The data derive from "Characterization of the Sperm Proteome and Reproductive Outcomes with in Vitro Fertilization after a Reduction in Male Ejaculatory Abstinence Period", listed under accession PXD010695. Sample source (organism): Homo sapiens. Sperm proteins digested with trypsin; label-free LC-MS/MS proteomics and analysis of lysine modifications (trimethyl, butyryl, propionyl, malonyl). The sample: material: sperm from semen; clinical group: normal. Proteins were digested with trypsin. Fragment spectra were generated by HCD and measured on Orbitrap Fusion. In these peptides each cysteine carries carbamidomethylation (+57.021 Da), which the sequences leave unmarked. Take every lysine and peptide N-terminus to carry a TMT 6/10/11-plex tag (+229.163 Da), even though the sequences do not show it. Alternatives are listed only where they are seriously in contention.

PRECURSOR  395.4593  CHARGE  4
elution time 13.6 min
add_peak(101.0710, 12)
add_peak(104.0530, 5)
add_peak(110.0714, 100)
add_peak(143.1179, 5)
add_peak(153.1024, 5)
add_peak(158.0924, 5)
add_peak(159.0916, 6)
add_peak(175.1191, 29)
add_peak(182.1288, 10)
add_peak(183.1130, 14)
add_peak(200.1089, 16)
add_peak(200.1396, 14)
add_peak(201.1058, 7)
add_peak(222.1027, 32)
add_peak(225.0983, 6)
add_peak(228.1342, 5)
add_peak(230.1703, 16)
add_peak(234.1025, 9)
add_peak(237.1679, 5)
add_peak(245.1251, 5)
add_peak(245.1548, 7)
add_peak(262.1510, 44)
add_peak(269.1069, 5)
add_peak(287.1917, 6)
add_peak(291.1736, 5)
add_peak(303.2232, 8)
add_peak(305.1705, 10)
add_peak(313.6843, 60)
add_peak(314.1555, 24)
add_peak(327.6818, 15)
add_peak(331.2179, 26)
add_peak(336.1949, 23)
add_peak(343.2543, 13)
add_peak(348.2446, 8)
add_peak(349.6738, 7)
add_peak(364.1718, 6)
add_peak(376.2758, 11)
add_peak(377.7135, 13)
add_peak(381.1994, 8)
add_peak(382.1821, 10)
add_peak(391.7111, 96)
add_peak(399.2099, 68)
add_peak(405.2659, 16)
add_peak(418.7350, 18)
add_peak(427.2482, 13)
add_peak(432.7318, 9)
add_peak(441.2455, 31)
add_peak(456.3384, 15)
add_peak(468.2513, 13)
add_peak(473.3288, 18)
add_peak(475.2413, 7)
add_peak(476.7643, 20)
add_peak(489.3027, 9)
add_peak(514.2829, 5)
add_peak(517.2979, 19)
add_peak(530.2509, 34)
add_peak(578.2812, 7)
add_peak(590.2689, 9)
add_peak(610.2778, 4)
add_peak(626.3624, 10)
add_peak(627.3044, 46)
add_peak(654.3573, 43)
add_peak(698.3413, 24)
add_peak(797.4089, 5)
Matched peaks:
immonium H: 110.0714
b4++: 391.7111
y3+: 399.2099
y5+: 627.3044
y2+: 262.1510
b3+: 654.3573
y4+: 530.2509
b5++: 441.2455
y1+: 175.1191
b1+: 331.2179
y5++: 314.1555
y6+: 698.3413
b6++: 476.7643
b2+: 517.2979
whole tag: 230.1703
y3++: 200.1089
b3++: 327.6818
int QV-CO: 200.1396
b6-NH3++: 468.2513
immonium Q: 101.0710
a3+: 626.3624
y3-NH3+: 382.1821
a2+: 489.3027
b5-NH3++: 432.7318
a1+: 303.2232
y3-H2O+: 381.1994
y6++: 349.6738
int HS: 225.0983
immonium W: 159.0916
y7+: 797.4089
int QV: 228.1342
y1-NH3+: 158.0924
y2-NH3+: 245.1251
int MH: 269.1069
immonium M: 104.0530
y5-NH3+: 610.2778
Likeliest peptide: TWHQVAPMHSR (99%)
Error: -0.4 ppm
Protein: Kelch-like protein 10 (KLHL10, Q6JEL2)
Protein's organism: Homo sapiens
Residues whose order the peaks leave open: none